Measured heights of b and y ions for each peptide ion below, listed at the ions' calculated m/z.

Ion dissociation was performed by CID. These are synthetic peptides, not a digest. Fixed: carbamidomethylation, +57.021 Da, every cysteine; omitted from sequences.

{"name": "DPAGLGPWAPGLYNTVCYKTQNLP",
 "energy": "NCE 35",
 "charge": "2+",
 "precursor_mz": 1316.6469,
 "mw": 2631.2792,
 "x": [454.2296, 471.2562, 511.2511, 572.3038, 608.3038, 700.3988, 750.8612, 794.3832, 863.4622, 865.4203, 884.4404, 919.9589, 962.4730, 1019.4945, 1023.4928, 1030.9985, 1061.5249, 1081.5225, 1090.0356, 1122.5612, 1132.5786, 1145.5516, 1146.5778, 1202.5731, 1210.6071, 1223.6089, 1295.6418, 1337.6519, 1409.6848, 1500.7151, 1510.7325, 1609.8009, 1613.7992, 1670.8207, 1767.8734, 1769.8315, 1838.9105, 1932.8949],
 "RelativeIntensity": [60, 30, 80, 20, 20, 80, 120, 210, 50, 1000, 40, 20, 30, 30, 240, 10, 150, 40, 80, 40, 100, 60, 140, 320, 150, 130, 90, 60, 40, 80, 30, 170, 30, 20, 430, 720, 80, 40],
 "label": ["b5", "y4", "b6", "y5", "b7", "y6", "y12++", "b8", "y7", "b9", "y15++", "y16++", "b10", "b11", "y8", "b19++", "y18++", "b20++", "y19++", "y9", "b12", "b21++", "y20++", "b22++", "y22++", "y10", "b13", "y11", "b14", "y12", "b15", "b16", "y13", "y14", "y15", "b17", "y16", "b18"]}

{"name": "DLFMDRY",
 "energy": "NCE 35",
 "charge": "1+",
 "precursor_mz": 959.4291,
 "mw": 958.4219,
 "x": [338.1823, 376.1867, 507.2272, 584.2497, 622.2542, 731.3181, 778.3552, 844.4022],
 "RelativeIntensity": [170, 40, 10, 30, 10, 30, 170, 1000],
 "label": ["y2", "b3", "b4", "y4", "b5", "y5", "b6", "y6"]}

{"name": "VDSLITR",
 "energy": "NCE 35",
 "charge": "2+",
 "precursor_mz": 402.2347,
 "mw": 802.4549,
 "x": [175.1190, 215.1026, 276.1666, 295.1870, 302.1347, 352.7005, 389.2507, 415.2187, 502.3347, 528.3028, 589.3668, 629.3505, 704.3937],
 "RelativeIntensity": [40, 520, 250, 30, 100, 10, 720, 70, 130, 80, 1000, 20, 140],
 "label": ["y1", "b2", "y2", "y5++", "b3", "y6++", "y3", "b4", "y4", "b5", "y5", "b6", "y6"]}

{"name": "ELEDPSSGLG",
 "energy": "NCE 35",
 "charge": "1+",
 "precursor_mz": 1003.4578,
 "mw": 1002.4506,
 "x": [333.1768, 517.2617, 584.2562, 632.2886, 671.2883, 758.3203, 761.3312, 815.3417, 874.4153, 928.4258],
 "RelativeIntensity": [10, 270, 10, 120, 40, 170, 50, 150, 20, 1000],
 "label": ["y4", "y6", "b5", "y7", "b6", "b7", "y8", "b8", "y9", "b9"]}

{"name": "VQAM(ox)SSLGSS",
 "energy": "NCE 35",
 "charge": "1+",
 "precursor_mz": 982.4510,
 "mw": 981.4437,
 "x": [299.1714, 446.2068, 450.2195, 533.2388, 537.2515, 620.2708, 684.2869, 733.3549, 755.3240, 790.3763, 877.4084, 883.3826],
 "RelativeIntensity": [21, 117, 21, 117, 53, 170, 138, 1000, 691, 468, 745, 32],
 "label": ["b3", "b4", "y5", "b5", "y6", "b6", "y7", "b7", "y8", "b8", "b9", "y9"]}

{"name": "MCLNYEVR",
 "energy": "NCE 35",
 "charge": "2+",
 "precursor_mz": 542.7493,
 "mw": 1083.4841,
 "x": [175.1190, 274.1874, 292.0784, 397.2138, 403.2299, 405.1625, 477.2291, 519.2054, 566.2933, 680.3362, 682.2687, 793.4203, 811.3113, 910.3798, 953.4509],
 "RelativeIntensity": [40, 130, 340, 30, 130, 120, 210, 90, 170, 450, 40, 1000, 50, 30, 170],
 "label": ["y1", "y2", "b2", "y6++", "y3", "b3", "y7++", "b4", "y4", "y5", "b5", "y6", "b6", "b7", "y7"]}

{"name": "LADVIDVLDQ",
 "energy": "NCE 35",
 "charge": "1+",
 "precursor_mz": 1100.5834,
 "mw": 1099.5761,
 "x": [375.1874, 399.2238, 474.2558, 512.3079, 589.2828, 627.3348, 702.3668, 726.4033, 801.4352, 839.4873, 916.4622, 954.5142],
 "RelativeIntensity": [20, 50, 30, 120, 40, 230, 60, 1000, 20, 650, 30, 660],
 "label": ["y3", "b4", "y4", "b5", "y5", "b6", "y6", "b7", "y7", "b8", "y8", "b9"]}

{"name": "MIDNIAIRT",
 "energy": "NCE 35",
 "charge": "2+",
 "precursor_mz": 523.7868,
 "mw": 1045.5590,
 "x": [230.6475, 245.1318, 276.1666, 360.1588, 389.2507, 458.2665, 460.2878, 464.2577, 474.2017, 573.3719, 587.2858, 658.3229, 687.4148, 771.4069, 802.4418, 915.5258, 927.5081],
 "RelativeIntensity": [10, 110, 280, 60, 150, 30, 590, 1000, 80, 70, 270, 80, 100, 160, 550, 50, 70],
 "label": ["y4++", "b2", "y2", "b3", "y3", "y8++", "y4", "b8++", "b4", "y5", "b5", "b6", "y6", "b7", "y7", "y8", "b8"]}

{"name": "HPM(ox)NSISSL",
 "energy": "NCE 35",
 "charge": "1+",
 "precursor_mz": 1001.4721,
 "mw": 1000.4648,
 "x": [382.1544, 496.1973, 506.2820, 583.2293, 620.3250, 696.3134, 767.3604, 783.3454, 864.4131, 870.3774],
 "RelativeIntensity": [20, 20, 30, 50, 30, 80, 380, 80, 1000, 160],
 "label": ["b3", "b4", "y5", "b5", "y6", "b6", "y7", "b7", "y8", "b8"]}

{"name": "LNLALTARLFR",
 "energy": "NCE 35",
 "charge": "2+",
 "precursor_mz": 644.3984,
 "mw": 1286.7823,
 "x": [228.1343, 322.1874, 331.7085, 341.2183, 382.2323, 412.2554, 427.2664, 435.2714, 438.7743, 474.2929, 483.8084, 525.3395, 530.8349, 557.3426, 587.8564, 591.3726, 626.3872, 662.4097, 697.4243, 763.4573, 853.5254, 876.5414, 947.5785, 966.6095, 1060.6626, 1113.6779, 1174.7054],
 "RelativeIntensity": [667, 214, 24, 381, 60, 250, 24, 262, 107, 179, 24, 60, 512, 36, 179, 143, 488, 83, 36, 274, 286, 202, 167, 202, 83, 1000, 36],
 "label": ["b2", "y2", "y5++", "b3", "y6++", "b4", "b8++", "y3", "y7++", "y8++", "b9++", "b5", "y9++", "b10++", "y10++", "y4", "b6", "y5", "b7", "y6", "b8", "y7", "y8", "b9", "y9", "b10", "y10"]}

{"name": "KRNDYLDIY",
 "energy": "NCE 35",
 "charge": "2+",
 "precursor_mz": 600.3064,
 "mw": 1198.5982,
 "x": [182.0812, 295.1652, 395.7140, 453.2274, 509.7694, 514.2732, 677.3365, 686.3396, 790.4206, 905.4476, 1018.5316],
 "RelativeIntensity": [20, 90, 70, 530, 1000, 120, 30, 30, 110, 260, 30],
 "label": ["y1", "y2", "b6++", "b7++", "b8++", "b4", "b5", "y5", "b6", "b7", "b8"]}